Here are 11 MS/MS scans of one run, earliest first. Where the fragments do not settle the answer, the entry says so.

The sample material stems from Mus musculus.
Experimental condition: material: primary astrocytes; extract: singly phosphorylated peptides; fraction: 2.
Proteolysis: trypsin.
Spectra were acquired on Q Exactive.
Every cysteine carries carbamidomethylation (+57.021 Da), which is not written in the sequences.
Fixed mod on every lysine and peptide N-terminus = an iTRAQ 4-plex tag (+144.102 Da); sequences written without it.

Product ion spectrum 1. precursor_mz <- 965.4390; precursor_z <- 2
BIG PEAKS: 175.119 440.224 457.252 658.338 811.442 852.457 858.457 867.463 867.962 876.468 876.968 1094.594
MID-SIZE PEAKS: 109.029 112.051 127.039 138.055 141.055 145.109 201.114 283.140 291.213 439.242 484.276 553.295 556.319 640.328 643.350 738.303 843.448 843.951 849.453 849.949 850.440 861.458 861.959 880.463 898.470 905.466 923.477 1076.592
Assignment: RNS[+79.9663]SS[+79.9663]PVSPASVPGQR
ID confidence: 0.45
Lower-ranked matches: RNSSS[+79.9663]PVS[+79.9663]PASVPGQR (0.20); RNSS[+79.9663]S[+79.9663]PVSPASVPGQR (0.15); RNS[+79.9663]SSPVS[+79.9663]PASVPGQR (0.10)
The peaks do not settle the modification site.
From protein: Probable E3 ubiquitin-protein ligase IRF2BPL (Irf2bpl, Q8K3X4) | Organism: Mus musculus
Fragment matches (first sequence):
ion	m/z
intact tag	145.109
y1	175.119
internal PGQ	283.140
y4-H2O	439.242
y4-NH3	440.224
y4	457.252
b3-H3PO4	484.276
y5	556.319
y6	643.350
b5-H3PO4	738.303
y8	811.442
y9-H2O	880.463
y9	898.470
y11-H2O	1076.592
y11	1094.594

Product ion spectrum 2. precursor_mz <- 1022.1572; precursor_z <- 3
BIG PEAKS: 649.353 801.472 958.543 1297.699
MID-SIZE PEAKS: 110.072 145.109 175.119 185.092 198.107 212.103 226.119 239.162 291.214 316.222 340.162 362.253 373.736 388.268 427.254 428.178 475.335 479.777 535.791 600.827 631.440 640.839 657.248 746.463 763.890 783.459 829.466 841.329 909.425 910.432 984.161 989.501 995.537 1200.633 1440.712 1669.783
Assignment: RGS[+79.9663]TTSIPSPQSDGGDPNQPDDRLAK
ID confidence: 0.55
Lower-ranked matches: RGST[+79.9663]TSIPSPQSDGGDPNQPDDRLAK (0.15); RGSTT[+79.9663]SIPSPQSDGGDPNQPDDRLAK (0.15); RGSTTS[+79.9663]IPSPQSDGGDPNQPDDRLAK (0.05)
The peaks do not settle the modification site.
From protein: Nucleotidyltransferase MB21D2 (Mb21d2, Q8C525) | Organism: Mus musculus
Fragment matches (first sequence):
ion	m/z
intact tag	145.109
internal PS	185.092
internal PN	212.103
internal PQ	226.119
y1	291.214
y4^2	316.222
internal PNQ	340.162
y2	362.253
y5^2	373.736
b3-H3PO4	427.254
internal PQSD	428.178
y3	475.335
y7^2	479.777
y9^2	600.827
y4	631.440
y10-NH3^2	640.839
y10^2	649.353
y5	746.463
y13^2	763.890
b7-H3PO4	829.466
b7-H2O	909.425
y7	958.543
parent-H3PO4^3	989.501
y9	1200.633
y10	1297.699
b13-H3PO4	1440.712
b16-H3PO4	1669.783

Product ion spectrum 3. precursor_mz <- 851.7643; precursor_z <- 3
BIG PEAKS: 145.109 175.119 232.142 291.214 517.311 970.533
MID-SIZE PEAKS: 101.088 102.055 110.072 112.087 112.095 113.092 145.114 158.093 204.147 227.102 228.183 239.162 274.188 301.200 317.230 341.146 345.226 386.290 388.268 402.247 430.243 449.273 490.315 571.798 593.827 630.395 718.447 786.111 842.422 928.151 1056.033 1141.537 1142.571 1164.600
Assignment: SLPPSTHPRS[+79.9663]PSDPGGELPEK
ID confidence: 0.40
Lower-ranked matches: SLPPS[+79.9663]THPRSPSDPGGELPEK (0.25); SLPPST[+79.9663]HPRSPSDPGGELPEK (0.20)
The peaks do not settle the modification site.
From protein: Calmodulin-regulated spectrin-associated protein 1 (Camsap1, A2AHC3) | Organism: Mus musculus
Fragment matches (first sequence):
ion	m/z
imm. E	102.055
imm. H	110.072
imm. R-NH3	112.087
intact tag	145.109
a1	204.147
internal PE	227.102
b1	232.142
y1-NH3	274.188
y1	291.214
a2	317.230
internal PGGE	341.146
b2	345.226
y2-H2O	402.247
y3	517.311
b10-H3PO4^2	593.827
y4	630.395
y8	970.533
y19-H3PO4^2	1056.033

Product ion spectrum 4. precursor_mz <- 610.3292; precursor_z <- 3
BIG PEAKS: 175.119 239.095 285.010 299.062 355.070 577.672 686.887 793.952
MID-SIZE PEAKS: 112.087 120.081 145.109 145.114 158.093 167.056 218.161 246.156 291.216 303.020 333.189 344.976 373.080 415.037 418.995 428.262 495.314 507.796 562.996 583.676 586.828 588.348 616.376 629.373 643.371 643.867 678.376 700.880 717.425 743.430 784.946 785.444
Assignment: TLS[+79.9663]QGEKTGLLSAR
ID confidence: 0.85
Lower-ranked matches: T[+79.9663]LSQGEKTGLLSAR (0.15)
The peaks do not settle the modification site.
Calculated monoisotopic mass: 1827.9699 Da | From protein: Pleckstrin homology domain-containing family A member 7 (Plekha7, Q3UIL6) | Organism: Mus musculus
Fragment matches (first sequence):
ion	m/z
imm. R-NH3	112.087
intact tag	145.109
y1-NH3	158.093
y1	175.119
a1	218.161
b1	246.156
y3	333.189
b3-H3PO4	428.262
y8^2	495.314
b7-H3PO4^2	507.796
parent-H3PO4^3	577.672
b9-H3PO4^2	586.828
y10^2	588.348
y6	616.376
b10-H3PO4^2	643.371
y11-NH3^2	643.867
y12-H3PO4^2	686.887
y7	717.425
b12-H3PO4^2	743.430

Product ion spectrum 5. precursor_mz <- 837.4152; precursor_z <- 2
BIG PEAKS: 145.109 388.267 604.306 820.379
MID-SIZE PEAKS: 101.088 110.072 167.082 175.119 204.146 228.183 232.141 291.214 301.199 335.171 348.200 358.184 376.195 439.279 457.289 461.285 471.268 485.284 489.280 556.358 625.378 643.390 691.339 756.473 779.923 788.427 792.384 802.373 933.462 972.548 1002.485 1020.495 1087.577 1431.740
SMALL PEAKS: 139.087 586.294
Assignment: SGSLDSELSVS[+79.9663]PK
ID confidence: 0.99
Calculated monoisotopic mass: 1672.8164 Da | From protein: A-kinase anchor protein 13 (Akap13, E9Q394) | Organism: Mus musculus
Fragment matches:
ion	m/z
intact tag	145.109
a1	204.146
b1	232.141
y1	291.214
a3	348.200
b3-H2O	358.184
b3	376.195
y2	388.267
y3-H3PO4	457.289
a4	461.285
b4-H2O	471.268
b4	489.280
y4-H3PO4	556.358
b5-H2O	586.294
b5	604.306
y5-H3PO4	643.390
b6	691.339
y6-H3PO4	756.473
parent-H3PO4^2	788.427
a7	792.384
b7-H2O	802.373
b7	820.379
b8	933.462
y8-H3PO4	972.548
b9-H2O	1002.485
b9	1020.495
y9-H3PO4	1087.577

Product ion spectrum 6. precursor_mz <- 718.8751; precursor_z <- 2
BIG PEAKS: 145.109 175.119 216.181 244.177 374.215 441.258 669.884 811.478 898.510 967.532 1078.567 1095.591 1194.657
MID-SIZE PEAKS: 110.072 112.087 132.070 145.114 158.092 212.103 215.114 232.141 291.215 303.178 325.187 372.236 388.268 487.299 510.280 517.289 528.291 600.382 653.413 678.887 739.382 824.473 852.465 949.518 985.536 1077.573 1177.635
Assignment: VQS[+79.9663]SPNLLAAGR
ID confidence: 0.95
Lower-ranked matches: VQSS[+79.9663]PNLLAAGR (0.05)
The peaks do not settle the modification site.
Calculated monoisotopic mass: 1435.7306 Da | From protein: Sorbin and SH3 domain-containing protein 2 (Sorbs2, Q3UTJ2) | Organism: Mus musculus
Fragment matches (first sequence):
ion	m/z
imm. R-NH3	112.087
intact tag	145.109
y1-NH3	158.092
y1	175.119
internal PN	212.103
y2-NH3	215.114
a1	216.181
y2	232.141
b1	244.177
y3	303.178
internal PNL	325.187
b2	372.236
y4	374.215
b3-H3PO4	441.258
y5	487.299
b4-H3PO4	528.291
y6	600.382
parent-H3PO4^2	669.884
b6-H3PO4	739.382
y8	811.478
b7-H3PO4	852.465
y9	898.510
y10-H3PO4	967.532
y11-H3PO4	1095.591

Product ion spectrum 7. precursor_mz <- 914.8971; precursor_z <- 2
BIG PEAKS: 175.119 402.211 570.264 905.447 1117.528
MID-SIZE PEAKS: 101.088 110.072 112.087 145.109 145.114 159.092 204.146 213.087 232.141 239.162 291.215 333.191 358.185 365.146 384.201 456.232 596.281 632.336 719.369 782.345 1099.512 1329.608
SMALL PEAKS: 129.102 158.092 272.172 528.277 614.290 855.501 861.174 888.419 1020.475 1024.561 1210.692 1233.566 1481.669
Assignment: STS[+79.9663]PDPDWSSQLER
ID confidence: 0.99
Calculated monoisotopic mass: 1827.7798 Da | From protein: Synaptopodin-2 (Synpo2, Q91YE8) | Organism: Mus musculus
Fragment matches:
ion	m/z
imm. R-NH3	112.087
intact tag	145.109
y1-NH3	158.092
imm. W	159.092
y1	175.119
a1	204.146
internal PD	213.087
b1	232.141
b2	333.191
b3-H3PO4	402.211
y4-NH3	528.277
b5-H3PO4	614.290
y5	632.336
y6	719.369
y7-NH3	888.419
y7	905.447
y8	1020.475
y9-H2O	1099.512
y9	1117.528
y11	1329.608

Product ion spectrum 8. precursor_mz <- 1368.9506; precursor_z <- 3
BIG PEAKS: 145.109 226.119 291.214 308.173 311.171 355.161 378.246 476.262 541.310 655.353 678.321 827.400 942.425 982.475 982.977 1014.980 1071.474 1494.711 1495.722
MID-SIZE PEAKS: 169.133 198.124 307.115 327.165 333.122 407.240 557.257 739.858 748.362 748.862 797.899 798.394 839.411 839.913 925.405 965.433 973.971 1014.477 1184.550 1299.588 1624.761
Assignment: YVS[+79.9663]SDGTEKEEVTM[+15.9949]QGMPQEPVNIEDGDNYSK
ID confidence: 0.70
Lower-ranked matches: YVSS[+79.9663]DGTEKEEVTM[+15.9949]QGMPQEPVNIEDGDNYSK (0.15); YVS[+79.9663]SDGTEKEEVTMQGM[+15.9949]PQEPVNIEDGDNYSK (0.05)
The peaks do not settle the modification site.
From protein: Ankyrin-2 (Ank2, Q8C8R3) | Organism: Mus musculus
Fragment matches (first sequence):
ion	m/z
intact tag	145.109
internal PQ-CO	198.124
internal PQ	226.119
y1	291.214
b1	308.173
internal PVN	311.171
internal M[+15.9949]QG	333.122
internal PQE	355.161
y2	378.246
b2	407.240
b3-H3PO4	476.262
y3	541.310
y4	655.353
b5-H3PO4	678.321
b11-H3PO4^2	748.362
b11-H3PO4^2 isotope	748.862
b12-H3PO4^2	797.899
b12-H3PO4^2 isotope	798.394
y6	827.400
y7-NH3	925.405
y7	942.425
b8-H3PO4	965.433
b16-H3PO4^2	1014.477
b16-H3PO4^2 isotope	1014.980
y8	1071.474
y9	1184.550
y12	1494.711
b11-H3PO4	1495.722

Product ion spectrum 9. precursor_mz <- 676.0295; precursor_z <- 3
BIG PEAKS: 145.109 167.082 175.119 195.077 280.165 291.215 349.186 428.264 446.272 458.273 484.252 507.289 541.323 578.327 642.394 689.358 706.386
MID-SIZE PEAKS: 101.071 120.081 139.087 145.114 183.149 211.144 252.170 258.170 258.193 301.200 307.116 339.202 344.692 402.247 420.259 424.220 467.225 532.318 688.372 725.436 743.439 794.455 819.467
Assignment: LTSPVTS[+79.9663]ISPIQASEK
ID confidence: 0.55
Lower-ranked matches: LTSPVTSIS[+79.9663]PIQASEK (0.40)
The peaks do not settle the modification site.
From protein: BRCA2-interacting transcriptional repressor EMSY (Emsy, Q8BMB0) | Organism: Mus musculus
Fragment matches (first sequence):
ion	m/z
imm. Q	101.071
intact tag	145.109
internal PI-CO	183.149
internal PI	211.144
b1	258.193
y1	291.215
internal PIQ	339.202
y5-H2O^2	344.692
y2-H2O	402.247
y2	420.259
b3-H2O	428.264
b3	446.272
y3	507.289
y4	578.327
b5	642.394
y5-H2O	688.372
y5-NH3	689.358
y5	706.386
b6-H2O	725.436
b6	743.439
y6	819.467

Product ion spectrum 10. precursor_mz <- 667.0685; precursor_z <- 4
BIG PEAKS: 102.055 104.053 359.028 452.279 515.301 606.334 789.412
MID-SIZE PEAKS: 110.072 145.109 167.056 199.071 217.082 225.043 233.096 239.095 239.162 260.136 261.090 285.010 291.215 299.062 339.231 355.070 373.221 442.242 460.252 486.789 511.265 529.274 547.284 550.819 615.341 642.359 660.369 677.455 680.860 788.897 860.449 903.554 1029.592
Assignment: DLSSLEAMSEMEAGS[+79.9663]PENKK
ID confidence: 0.99
Calculated monoisotopic mass: 2664.2389 Da | From protein: Terminal uridylyltransferase 7 (Tut7, Q5BLK4) | Organism: Mus musculus
Fragment matches:
ion	m/z
imm. E	102.055
imm. M	104.053
intact tag	145.109
internal SE-H2O	199.071
internal SE	217.082
internal EM-CO	233.096
b1	260.136
internal EM	261.090
y1	291.215
y3^2	339.231
b2	373.221
b3-H2O	442.242
y5^2	452.279
b3	460.252
y6-H3PO4^2	486.789
y7-H3PO4^2	515.301
b4-H2O	529.274
b4	547.284
y8-H3PO4^2	550.819
y9-H3PO4^2	615.341
b5-H2O	642.359
b5	660.369
y3	677.455
y10-H3PO4^2	680.860
y12-H3PO4^2	788.897
b6	789.412
b7	860.449
y5	903.554
y7-H3PO4	1029.592

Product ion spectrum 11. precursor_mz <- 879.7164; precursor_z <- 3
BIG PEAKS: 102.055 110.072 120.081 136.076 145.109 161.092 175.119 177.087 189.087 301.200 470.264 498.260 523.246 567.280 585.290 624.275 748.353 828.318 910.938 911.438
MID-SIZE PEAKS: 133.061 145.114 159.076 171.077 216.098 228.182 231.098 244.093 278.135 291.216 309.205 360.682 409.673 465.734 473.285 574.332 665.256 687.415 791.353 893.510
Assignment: FS[+79.9663]HSYLS[+79.9663]DSDTEAKLTETSA
ID confidence: 0.50
Lower-ranked matches: FS[+79.9663]HSYLSDS[+79.9663]DTEAKLTETSA (0.20); FS[+79.9663]HSYLSDSDT[+79.9663]EAKLTETSA (0.10)
The peaks do not settle the modification site.
Fragment matches (first sequence):
ion	m/z
imm. E	102.055
imm. H	110.072
imm. F	120.081
imm. Y	136.076
intact tag	145.109
y2-H2O	159.076
y2	177.087
y3	278.135
internal EAK	473.285
b3-H3PO4	498.260
internal TEAK	574.332
b4-H3PO4	585.290
b4-H2O	665.256
b5-H3PO4	748.353
b5-H2O	828.318
y7	893.510